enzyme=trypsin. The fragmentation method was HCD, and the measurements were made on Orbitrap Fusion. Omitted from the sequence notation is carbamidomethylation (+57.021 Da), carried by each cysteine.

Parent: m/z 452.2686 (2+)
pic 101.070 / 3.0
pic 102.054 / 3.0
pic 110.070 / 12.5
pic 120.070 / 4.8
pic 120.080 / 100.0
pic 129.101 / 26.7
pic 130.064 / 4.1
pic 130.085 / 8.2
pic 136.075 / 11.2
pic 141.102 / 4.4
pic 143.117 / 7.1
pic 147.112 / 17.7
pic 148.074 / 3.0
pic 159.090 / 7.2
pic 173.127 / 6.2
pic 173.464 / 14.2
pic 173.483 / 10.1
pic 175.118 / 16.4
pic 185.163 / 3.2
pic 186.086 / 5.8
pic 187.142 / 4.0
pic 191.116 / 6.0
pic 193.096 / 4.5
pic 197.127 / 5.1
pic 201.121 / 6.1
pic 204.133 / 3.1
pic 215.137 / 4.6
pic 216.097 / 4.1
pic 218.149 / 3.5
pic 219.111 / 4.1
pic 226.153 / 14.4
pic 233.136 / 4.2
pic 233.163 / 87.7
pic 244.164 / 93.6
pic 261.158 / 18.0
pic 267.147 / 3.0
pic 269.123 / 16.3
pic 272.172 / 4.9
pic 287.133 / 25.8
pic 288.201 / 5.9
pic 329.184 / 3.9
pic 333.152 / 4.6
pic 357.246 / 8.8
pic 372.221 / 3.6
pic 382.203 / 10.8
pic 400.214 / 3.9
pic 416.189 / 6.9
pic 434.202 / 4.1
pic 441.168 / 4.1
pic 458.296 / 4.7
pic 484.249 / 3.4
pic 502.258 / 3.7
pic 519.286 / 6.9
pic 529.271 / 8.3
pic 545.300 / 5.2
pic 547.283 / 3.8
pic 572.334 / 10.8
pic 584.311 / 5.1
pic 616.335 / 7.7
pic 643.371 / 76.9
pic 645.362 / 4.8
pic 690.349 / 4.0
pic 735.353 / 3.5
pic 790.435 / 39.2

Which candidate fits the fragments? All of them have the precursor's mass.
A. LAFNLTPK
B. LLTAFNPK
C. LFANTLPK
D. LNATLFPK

C - LFANTLPK. A count of matched b and y ions gives 5 for A, 3 for B, 9 for C and 4 for D.

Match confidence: almost certain
Assigned peaks: 120.080 -> immonium F | 244.164 -> y2 | 233.163 -> a2 | 643.371 -> y6 | 790.435 -> y7 | 129.101 -> y1-H2O | 287.133 -> internal ANT | 261.158 -> b2 | 147.112 -> y1 | 269.123 -> internal ANT-H2O | 226.153 -> y2-H2O | 572.334 -> y5 | 357.246 -> y3 | 529.271 -> b5-H2O | 130.085 -> y1-NH3 | 519.286 -> a5 | 191.116 -> internal FA-CO | 186.086 -> internal AN | 197.127 -> internal TL-H2O | 458.296 -> y4 | 333.152 -> internal FAN | 215.137 -> internal TL | 219.111 -> internal FA | 216.097 -> internal NT | 434.202 -> internal FANT | 187.142 -> internal TL-CO | 400.214 -> internal ANTL | 547.283 -> b5